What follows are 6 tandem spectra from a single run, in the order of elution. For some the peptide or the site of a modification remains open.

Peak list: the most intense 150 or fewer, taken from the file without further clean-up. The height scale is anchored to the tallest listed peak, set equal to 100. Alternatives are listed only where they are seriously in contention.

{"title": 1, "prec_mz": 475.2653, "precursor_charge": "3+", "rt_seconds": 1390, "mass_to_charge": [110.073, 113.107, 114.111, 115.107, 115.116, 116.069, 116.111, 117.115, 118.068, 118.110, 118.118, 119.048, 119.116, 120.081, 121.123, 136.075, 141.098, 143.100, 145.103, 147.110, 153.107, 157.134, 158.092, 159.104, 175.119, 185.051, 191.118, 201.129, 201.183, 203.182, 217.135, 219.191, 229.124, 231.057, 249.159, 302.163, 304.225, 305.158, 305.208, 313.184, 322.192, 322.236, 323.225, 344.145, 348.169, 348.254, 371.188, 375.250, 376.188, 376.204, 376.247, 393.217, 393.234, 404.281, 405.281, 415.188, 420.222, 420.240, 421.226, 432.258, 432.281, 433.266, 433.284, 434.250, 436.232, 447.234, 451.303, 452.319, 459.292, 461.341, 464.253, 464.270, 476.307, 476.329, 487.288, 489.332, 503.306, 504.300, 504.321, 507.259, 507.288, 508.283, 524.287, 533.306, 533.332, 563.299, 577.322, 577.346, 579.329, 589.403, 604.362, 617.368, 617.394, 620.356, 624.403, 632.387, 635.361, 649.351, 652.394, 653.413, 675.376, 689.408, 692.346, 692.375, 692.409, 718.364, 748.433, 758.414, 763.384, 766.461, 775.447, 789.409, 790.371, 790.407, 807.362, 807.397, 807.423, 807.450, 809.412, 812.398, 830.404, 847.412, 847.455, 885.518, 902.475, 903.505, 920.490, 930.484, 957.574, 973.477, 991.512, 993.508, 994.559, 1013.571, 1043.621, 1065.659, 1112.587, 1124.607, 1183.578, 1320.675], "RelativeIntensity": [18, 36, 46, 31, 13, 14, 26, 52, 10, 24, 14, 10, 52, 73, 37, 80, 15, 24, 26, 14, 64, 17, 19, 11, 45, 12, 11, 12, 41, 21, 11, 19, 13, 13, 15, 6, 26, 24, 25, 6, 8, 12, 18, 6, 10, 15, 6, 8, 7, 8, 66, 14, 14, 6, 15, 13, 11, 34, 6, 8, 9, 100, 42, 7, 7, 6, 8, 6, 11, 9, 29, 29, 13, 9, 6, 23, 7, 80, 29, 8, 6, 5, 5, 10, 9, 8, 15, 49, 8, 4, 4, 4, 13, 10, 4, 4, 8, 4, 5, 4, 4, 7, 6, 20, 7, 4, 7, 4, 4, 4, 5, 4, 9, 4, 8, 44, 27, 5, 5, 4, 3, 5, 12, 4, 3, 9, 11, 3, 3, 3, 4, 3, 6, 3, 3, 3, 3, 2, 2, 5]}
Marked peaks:
* 175.12 = y1
* 322.19 = y2
* 393.22 = y3
* 464.25 = y4
* 577.35 = y5
* 692.38 = y6
* 807.40 = y7
* 920.49 = y8
* 991.51 = y9
* 433.27 = b1
* 504.30 = b2
* 617.39 = b3
* 847.46 = b5
* 158.09 = y1-NH3
* 305.16 = y2-NH3
* 376.20 = y3-NH3
* 447.23 = y4-NH3
* 789.41 = y7-H2O
* 790.37 = y7-NH3
* 902.48 = y8-H2O
* 973.48 = y9-H2O
* 487.29 = b2-NH3
* 830.40 = b5-NH3
* 1013.57 = b7-H2O
* 405.28 = a1
* 589.40 = a3
* 344.15 = internal-LN(deam)D
* 371.19 = internal-DLAA
* 415.19 = internal-ALN(deam)D
* 305.21 = cleaved tag
* 113.11 = tag reporter
* 114.11 = tag reporter
* 115.11 = tag reporter
* 115.12 = tag reporter
* 116.11 = tag reporter
* 117.12 = tag reporter
* 118.11 = tag reporter
* 118.12 = tag reporter
* 119.12 = tag reporter
* 121.12 = tag reporter
Proposed sequence: (itraq8)-QALN(deam)DLAAFR
ID confidence: 85%
Runners-up: none close
Backbone bonds with an ion: 9 of 9

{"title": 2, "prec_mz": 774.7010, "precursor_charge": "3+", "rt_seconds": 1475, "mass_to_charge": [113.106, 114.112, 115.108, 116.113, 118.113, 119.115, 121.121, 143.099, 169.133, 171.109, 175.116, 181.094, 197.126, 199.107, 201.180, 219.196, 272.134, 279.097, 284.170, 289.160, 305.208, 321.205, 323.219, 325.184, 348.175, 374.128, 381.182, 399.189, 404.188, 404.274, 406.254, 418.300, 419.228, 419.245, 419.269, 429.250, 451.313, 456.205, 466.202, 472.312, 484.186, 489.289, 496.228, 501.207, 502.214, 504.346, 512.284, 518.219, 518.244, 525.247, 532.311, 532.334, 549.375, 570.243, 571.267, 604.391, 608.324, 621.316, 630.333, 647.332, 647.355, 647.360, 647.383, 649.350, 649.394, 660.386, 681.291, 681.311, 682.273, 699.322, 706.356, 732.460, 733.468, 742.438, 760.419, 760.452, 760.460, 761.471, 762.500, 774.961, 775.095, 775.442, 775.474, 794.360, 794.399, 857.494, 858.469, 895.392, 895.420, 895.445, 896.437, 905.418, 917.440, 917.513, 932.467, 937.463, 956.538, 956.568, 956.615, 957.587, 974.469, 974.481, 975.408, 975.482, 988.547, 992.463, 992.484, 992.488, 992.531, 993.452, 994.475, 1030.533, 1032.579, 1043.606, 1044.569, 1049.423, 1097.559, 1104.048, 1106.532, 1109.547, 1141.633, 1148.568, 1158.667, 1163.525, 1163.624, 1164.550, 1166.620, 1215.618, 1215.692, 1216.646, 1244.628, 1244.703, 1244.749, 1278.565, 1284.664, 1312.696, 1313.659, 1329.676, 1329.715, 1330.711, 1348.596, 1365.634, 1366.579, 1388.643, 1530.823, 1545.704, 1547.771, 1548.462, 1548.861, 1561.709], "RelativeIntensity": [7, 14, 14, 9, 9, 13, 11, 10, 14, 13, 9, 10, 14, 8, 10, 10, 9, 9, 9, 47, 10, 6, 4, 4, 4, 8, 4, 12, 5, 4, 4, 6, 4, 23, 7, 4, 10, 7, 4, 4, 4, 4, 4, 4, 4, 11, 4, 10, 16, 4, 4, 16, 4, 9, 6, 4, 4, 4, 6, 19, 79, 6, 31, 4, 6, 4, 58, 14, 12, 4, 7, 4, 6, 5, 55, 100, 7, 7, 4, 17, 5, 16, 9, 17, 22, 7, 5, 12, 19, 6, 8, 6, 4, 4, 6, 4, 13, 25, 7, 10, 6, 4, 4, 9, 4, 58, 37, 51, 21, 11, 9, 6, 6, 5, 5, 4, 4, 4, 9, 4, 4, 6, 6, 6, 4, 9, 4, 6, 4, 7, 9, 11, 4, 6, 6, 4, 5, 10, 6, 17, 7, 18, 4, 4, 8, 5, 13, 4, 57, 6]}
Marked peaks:
* 175.12 = y1
* 289.16 = y2
* 404.19 = y3
* 518.22 = y4
* 681.29 = y5
* 794.36 = y6
* 895.42 = y7
* 992.48 = y8
* 1106.53 = y9
* 1163.53 = y10
* 1278.57 = y11
* 1365.63 = y12
* 1561.71 = y14
* 419.25 = b1
* 532.33 = b2
* 647.36 = b3
* 760.45 = b4
* 857.49 = b5
* 956.57 = b6
* 1043.61 = b7
* 1158.67 = b8
* 1215.62 = b9
* 1329.68 = b10
* 272.13 = y2-NH3
* 501.21 = y4-NH3
* 974.47 = y8-H2O
* 975.48 = y8-NH3
* 1348.60 = y12-NH3
* 630.33 = b3-NH3
* 742.44 = b4-H2O
* 1141.63 = b8-NH3
* 1312.70 = b10-NH3
* 504.35 = a2
* 732.46 = a4
* 374.13 = internal-SDGN
* 399.19 = internal-PVSD
* 456.21 = internal-PVSDG
* 570.24 = internal-PVSDGN
* 305.21 = cleaved tag
* 113.11 = tag reporter
* 114.11 = tag reporter
* 115.11 = tag reporter
* 116.11 = tag reporter
* 118.11 = tag reporter
* 119.12 = tag reporter
* 121.12 = tag reporter
* 502.21 = y4-NH3 iso1
* 733.47 = a4 iso1
* 896.44 = y7 iso1
* 957.59 = b6 iso1
Proposed sequence: (itraq8)-NIDLPVSDGNPTIYNDNR isolated at M+1
ID confidence: 85%
Runners-up: none close
Backbone bonds with an ion: 17 of 17

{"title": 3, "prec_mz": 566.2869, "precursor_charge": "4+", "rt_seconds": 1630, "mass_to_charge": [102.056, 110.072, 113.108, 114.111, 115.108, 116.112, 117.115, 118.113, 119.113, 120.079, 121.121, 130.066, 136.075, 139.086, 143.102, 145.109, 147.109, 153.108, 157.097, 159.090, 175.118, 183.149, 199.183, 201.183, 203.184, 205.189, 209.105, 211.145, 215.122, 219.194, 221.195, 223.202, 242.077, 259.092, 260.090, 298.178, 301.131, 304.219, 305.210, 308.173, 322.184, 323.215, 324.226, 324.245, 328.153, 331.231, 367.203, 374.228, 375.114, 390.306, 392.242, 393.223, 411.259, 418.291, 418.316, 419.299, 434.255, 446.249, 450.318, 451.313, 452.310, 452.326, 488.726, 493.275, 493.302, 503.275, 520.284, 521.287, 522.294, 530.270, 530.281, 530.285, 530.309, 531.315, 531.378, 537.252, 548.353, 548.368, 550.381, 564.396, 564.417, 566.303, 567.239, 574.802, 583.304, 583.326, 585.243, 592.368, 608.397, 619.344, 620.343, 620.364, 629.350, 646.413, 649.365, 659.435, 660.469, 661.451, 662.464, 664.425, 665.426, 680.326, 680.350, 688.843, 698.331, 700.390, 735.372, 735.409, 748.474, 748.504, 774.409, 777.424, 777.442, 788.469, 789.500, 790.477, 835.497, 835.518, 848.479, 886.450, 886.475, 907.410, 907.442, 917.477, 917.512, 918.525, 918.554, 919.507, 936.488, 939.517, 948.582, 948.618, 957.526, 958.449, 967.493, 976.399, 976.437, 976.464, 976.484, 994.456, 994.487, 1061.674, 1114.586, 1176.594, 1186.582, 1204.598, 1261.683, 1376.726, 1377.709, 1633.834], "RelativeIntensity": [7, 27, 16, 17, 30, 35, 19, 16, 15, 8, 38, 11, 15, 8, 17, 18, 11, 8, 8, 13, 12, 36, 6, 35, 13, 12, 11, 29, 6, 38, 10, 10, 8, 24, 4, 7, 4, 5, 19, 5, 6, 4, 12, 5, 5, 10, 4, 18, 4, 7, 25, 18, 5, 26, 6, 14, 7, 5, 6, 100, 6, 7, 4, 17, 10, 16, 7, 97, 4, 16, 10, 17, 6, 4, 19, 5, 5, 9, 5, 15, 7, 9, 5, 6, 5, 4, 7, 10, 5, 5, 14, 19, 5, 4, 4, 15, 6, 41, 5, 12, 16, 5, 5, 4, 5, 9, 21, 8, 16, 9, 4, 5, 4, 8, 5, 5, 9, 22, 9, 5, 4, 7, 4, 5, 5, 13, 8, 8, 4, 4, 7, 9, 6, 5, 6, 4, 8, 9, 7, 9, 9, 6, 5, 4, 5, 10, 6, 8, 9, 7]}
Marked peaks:
* 175.12 = y1
* 322.18 = y2
* 393.22 = y3
* 530.29 = y4
* 629.35 = y5
* 700.39 = y6
* 886.48 = y7
* 1114.59 = y9
* 777.44 = b4
* 848.48 = b5
* 493.28 = b6++
* 574.80 = b7++
* 1261.68 = b8
* 1376.73 = b9
* 1633.83 = b11
* 680.35 = b9-NH3++
* 566.30 = prec++++
* 102.06 = imm. E
* 110.07 = imm. H
* 136.08 = imm. Y
* 159.09 = imm. W
* 305.21 = cleaved tag
* 113.11 = tag reporter
* 114.11 = tag reporter
* 115.11 = tag reporter
* 116.11 = tag reporter
* 117.12 = tag reporter
* 118.11 = tag reporter
* 119.11 = tag reporter
* 121.12 = tag reporter
* 1377.71 = b9 iso1
Proposed sequence: K(itraq8)SEQAHYLDWAVHAFR
ID confidence: 85%
Runners-up: none close
Backbone bonds with an ion: 12 of 15; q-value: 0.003

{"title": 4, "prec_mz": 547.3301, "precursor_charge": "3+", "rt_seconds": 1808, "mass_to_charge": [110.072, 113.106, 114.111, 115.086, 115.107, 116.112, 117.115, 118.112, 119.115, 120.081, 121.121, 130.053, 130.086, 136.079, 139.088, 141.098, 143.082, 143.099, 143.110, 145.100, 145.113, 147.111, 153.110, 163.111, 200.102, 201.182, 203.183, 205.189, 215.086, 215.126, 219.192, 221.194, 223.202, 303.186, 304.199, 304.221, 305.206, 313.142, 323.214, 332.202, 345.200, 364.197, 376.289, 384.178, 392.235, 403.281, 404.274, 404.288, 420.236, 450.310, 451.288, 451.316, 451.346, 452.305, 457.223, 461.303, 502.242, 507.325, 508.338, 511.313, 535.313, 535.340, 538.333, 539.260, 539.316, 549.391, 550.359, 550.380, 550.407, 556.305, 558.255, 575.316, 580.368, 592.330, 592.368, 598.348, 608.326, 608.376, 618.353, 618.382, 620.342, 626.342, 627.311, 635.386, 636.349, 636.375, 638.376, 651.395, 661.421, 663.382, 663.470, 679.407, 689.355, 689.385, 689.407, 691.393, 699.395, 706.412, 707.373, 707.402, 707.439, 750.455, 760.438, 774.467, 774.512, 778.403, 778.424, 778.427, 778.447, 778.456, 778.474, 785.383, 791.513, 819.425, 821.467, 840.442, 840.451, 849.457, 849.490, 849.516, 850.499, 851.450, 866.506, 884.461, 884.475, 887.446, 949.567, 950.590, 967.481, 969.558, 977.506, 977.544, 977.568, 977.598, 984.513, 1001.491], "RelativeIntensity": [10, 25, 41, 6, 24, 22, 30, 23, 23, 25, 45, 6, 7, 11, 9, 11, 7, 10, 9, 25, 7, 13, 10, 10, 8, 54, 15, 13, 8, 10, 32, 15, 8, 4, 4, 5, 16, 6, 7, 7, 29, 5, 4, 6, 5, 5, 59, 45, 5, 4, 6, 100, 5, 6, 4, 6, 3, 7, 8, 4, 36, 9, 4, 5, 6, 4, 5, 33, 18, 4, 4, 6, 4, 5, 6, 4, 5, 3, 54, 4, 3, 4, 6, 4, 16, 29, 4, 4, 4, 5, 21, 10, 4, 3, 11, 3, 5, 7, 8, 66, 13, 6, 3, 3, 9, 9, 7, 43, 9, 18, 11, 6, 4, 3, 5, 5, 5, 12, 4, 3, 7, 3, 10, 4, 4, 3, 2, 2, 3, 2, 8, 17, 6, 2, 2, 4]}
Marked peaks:
* 451.32 = y1
* 550.38 = y2
* 663.47 = y3
* 791.51 = y4
* 404.29 = b1
* 535.31 = b2
* 636.38 = b3
* 707.40 = b4
* 778.45 = b5
* 849.49 = b6
* 977.54 = b7
* 774.51 = y4-NH3
* 618.35 = b3-H2O
* 689.41 = b4-H2O
* 760.44 = b5-H2O
* 376.29 = a1
* 507.33 = a2
* 608.38 = a3
* 679.41 = a4
* 750.46 = a5
* 113.11 = tag reporter
* 114.11 = tag reporter
* 115.11 = tag reporter
* 116.11 = tag reporter
* 117.12 = tag reporter
* 118.11 = tag reporter
* 119.12 = tag reporter
* 121.12 = tag reporter
Proposed sequence: (itraq8)-VMTAAAQLVK(itraq8)
ID confidence: 99%
Runners-up: none close
Backbone bonds with an ion: 9 of 9; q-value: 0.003

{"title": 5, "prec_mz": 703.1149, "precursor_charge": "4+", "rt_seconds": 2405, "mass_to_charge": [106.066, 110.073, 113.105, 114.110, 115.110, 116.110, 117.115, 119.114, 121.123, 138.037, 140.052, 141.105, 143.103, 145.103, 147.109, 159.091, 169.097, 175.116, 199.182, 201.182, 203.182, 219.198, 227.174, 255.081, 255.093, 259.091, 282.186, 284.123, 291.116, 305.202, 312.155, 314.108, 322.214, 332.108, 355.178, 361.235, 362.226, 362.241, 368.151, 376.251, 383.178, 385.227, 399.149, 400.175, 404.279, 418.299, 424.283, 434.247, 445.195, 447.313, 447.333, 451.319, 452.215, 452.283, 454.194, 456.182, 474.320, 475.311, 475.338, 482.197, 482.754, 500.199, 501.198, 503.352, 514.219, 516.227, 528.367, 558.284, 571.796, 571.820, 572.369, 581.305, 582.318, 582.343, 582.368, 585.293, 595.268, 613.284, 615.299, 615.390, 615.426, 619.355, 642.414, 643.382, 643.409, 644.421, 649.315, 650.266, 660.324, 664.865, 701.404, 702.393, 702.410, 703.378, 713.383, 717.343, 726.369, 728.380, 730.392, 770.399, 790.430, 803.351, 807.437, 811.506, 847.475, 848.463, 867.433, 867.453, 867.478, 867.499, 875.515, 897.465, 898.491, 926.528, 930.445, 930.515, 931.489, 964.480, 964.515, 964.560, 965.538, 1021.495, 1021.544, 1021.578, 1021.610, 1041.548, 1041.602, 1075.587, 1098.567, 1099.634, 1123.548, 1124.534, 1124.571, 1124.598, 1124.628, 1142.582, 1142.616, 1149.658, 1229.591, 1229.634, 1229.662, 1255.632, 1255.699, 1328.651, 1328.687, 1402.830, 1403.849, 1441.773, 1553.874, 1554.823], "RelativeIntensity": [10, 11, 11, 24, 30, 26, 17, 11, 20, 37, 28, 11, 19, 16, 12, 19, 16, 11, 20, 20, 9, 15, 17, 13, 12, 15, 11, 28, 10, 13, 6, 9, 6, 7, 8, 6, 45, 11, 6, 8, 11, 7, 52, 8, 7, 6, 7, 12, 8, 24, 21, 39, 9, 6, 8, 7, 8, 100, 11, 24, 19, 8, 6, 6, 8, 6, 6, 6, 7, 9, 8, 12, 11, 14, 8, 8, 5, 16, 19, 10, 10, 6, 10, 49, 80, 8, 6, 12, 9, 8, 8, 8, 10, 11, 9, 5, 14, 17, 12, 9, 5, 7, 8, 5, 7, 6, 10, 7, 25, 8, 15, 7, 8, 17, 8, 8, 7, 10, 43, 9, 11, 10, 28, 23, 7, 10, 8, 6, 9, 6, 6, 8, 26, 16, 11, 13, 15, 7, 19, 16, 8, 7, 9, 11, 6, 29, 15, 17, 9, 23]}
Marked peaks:
* 451.32 = y1
* 1229.59 = y8
* 615.30 = y8++
* 1328.65 = y9
* 1441.77 = y10
* 1554.82 = y11
* 362.24 = b1
* 475.31 = b2
* 572.37 = b3
* 643.41 = b4
* 811.51 = b6
* 926.53 = b7
* 1041.55 = b8
* 1142.62 = b9
* 1255.70 = b10
* 1124.60 = b9-H2O
* 447.33 = a2
* 615.43 = a4
* 282.19 = internal-LPA
* 284.12 = internal-PAD
* 314.11 = internal-DDT-H2O
* 332.11 = internal-DDT
* 445.20 = internal-DDTL
* 452.22 = internal-PAPAD
* 500.20 = internal-PADDT
* 613.28 = internal-PADDTL
* 113.11 = tag reporter
* 114.11 = tag reporter
* 115.11 = tag reporter
* 116.11 = tag reporter
* 117.12 = tag reporter
* 119.11 = tag reporter
* 121.12 = tag reporter
* 501.20 = internal-PADDT iso1
* 644.42 = b4 iso1
Proposed sequence: (itraq8)-GLPAPADDTLILVC(cam)GPPGM(ox)M(diox)K(itraq8)
ID confidence: 55%
Runners-up: none close

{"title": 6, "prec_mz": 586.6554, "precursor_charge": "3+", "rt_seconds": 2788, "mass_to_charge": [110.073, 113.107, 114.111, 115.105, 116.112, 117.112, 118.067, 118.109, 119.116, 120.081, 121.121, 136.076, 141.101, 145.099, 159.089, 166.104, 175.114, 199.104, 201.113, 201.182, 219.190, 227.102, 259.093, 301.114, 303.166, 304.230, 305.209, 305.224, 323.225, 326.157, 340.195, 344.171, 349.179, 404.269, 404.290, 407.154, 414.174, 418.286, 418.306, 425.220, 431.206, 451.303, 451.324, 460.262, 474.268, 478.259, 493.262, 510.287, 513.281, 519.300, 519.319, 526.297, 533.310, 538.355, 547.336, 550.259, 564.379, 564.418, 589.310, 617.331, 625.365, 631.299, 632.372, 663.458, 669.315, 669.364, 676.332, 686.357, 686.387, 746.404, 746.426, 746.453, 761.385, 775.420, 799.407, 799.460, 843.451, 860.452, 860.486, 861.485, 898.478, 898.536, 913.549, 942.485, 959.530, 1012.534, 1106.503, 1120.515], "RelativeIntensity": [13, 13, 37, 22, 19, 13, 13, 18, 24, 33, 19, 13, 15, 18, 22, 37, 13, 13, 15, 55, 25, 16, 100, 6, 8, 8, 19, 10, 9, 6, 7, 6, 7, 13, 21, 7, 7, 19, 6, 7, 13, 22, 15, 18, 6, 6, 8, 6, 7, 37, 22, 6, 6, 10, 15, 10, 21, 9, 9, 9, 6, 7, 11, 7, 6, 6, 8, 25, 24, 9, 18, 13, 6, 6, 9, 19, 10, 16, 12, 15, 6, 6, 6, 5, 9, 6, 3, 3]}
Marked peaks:
* 175.11 = y1
* 460.26 = y3
* 589.31 = y4
* 686.36 = y5
* 799.46 = y6
* 898.54 = y7
* 1012.53 = y8
* 404.29 = b1
* 519.30 = b2
* 632.37 = b3
* 746.43 = b4
* 860.49 = b5
* 959.53 = b6
* 669.32 = y5-NH3
* 669.36 = y11-NH3++
* 843.45 = b5-NH3
* 942.49 = b6-NH3
* 159.09 = imm. W
* 305.21 = cleaved tag
* 113.11 = tag reporter
* 114.11 = tag reporter
* 115.11 = tag reporter
* 116.11 = tag reporter
* 117.11 = tag reporter
* 118.11 = tag reporter
* 119.12 = tag reporter
* 121.12 = tag reporter
Proposed sequence: (itraq8)-VDLNNVLPEWVR
ID confidence: 99%
Runners-up: none close
Backbone bonds with an ion: 10 of 11; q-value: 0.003; Protein match: Legume lectin domain-containing protein (Ahy_A07g036498, A0A445CGD5); Peptide ends: one end was not made by the enzyme

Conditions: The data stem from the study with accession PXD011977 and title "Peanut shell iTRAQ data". The sample derives from Arachis hypogaea. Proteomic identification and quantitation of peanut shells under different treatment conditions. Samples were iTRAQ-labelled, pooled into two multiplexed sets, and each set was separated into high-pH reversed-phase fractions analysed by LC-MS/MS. Experimental condition: run type: fraction series; material: shell; extract: high-pH reversed-phase peptide fraction; itraq channels: mixed treatment conditions. Proteins were digested with trypsin. Data acquired on TripleTOF 5600.